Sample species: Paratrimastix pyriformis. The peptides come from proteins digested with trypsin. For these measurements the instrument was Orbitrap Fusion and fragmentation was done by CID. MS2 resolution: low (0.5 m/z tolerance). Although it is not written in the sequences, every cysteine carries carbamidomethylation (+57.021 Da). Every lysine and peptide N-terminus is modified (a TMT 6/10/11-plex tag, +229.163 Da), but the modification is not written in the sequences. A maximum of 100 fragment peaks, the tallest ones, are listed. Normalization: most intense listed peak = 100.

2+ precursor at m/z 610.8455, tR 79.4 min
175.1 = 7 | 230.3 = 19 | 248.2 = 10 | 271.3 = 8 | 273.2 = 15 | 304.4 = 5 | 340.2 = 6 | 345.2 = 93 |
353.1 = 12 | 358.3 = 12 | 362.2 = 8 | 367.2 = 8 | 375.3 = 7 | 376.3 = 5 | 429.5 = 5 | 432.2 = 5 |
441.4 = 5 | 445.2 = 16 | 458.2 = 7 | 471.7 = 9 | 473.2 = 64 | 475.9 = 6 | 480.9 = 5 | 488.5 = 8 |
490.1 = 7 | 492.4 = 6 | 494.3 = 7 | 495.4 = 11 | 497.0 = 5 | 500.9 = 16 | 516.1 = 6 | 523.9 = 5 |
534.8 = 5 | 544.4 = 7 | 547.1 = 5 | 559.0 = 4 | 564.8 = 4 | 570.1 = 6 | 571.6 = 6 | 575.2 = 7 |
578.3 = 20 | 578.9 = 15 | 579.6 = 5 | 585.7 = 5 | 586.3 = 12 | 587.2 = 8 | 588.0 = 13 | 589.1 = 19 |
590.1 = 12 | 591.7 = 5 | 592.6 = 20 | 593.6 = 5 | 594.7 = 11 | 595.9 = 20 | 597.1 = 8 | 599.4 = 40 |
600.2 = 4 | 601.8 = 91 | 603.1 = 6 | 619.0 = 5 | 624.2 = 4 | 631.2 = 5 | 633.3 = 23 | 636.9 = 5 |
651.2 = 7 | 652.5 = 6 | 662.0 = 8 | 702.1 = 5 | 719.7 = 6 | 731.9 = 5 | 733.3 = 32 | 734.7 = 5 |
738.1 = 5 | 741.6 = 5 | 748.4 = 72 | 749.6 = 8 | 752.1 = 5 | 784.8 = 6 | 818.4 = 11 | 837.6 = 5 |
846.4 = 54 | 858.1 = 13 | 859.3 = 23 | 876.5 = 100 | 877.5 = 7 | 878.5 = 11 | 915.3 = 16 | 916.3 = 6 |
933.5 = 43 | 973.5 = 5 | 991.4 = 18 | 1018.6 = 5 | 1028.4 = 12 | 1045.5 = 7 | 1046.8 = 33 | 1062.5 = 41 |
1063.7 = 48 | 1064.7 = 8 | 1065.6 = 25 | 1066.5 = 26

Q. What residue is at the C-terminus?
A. R = arginine.

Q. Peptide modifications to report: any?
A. Negative.

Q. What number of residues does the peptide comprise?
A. Number of residues: 8.

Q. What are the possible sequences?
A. DQPYLSLR
Estimated confidence: 99%

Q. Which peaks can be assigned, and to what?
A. 175.1: y1; 345.2: b1; 358.3: y3-NH3; 375.3: y3; 445.2: a2; 473.2: b2; 601.8: parent-H2O(2+); 733.3: b4; 748.4: y6; 749.6: y6+i; 818.4: a5; 846.4: b5; 876.5: y7; 877.5: y7+i; 933.5: b6

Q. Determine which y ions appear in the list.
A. y1, y3, y6 and y7.

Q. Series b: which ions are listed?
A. b1, b2, b4, b5 and b6.

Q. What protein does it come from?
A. FMP27/BLTP2/Hobbit GFWDK motif-containing RBG unit domain-containing protein (PAPYR_8080, A0ABQ8UFG2), residues 2731 to 2738.

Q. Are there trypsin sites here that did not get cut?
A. No.